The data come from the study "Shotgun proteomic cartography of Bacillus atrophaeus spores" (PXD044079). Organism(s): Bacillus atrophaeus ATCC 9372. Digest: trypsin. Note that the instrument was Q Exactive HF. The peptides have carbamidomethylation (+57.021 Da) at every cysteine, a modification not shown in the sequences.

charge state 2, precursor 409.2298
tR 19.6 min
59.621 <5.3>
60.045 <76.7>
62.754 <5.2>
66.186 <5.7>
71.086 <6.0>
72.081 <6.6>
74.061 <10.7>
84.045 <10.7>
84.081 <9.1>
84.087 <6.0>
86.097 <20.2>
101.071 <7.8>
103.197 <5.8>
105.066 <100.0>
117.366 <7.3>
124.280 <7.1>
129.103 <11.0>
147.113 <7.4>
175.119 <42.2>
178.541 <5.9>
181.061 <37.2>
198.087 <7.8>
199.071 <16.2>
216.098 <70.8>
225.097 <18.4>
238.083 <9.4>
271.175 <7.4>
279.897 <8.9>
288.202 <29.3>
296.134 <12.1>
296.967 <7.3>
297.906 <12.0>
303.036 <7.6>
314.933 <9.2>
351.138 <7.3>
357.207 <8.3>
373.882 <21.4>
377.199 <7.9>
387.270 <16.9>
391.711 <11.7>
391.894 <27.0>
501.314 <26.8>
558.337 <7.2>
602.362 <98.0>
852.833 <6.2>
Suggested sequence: SQTNVIR - very strong
PTMs: none
Calculated mass: 816.4454 Da
Explained intensity: 53%
Backbone bonds with an ion: 5 of 6
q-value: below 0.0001
Protein: Adenylosuccinate synthetase (purA, A0ABM5M3I2)
Protein positions: 418-424
Order taken from the database: S1-Q2
Assignments: 602.36 is y5, 60.05 is a1, 216.10 is b2, 175.12 is y1, 288.20 is y2, 501.31 is y4, 86.10 is immonium L/I, 387.27 is y3, 199.07 is b2-NH3, 74.06 is immonium T, 84.05 is immonium Q-NH3, 101.07 is immonium Q, 198.09 is b2-H2O, 271.18 is y2-NH3, 72.08 is immonium V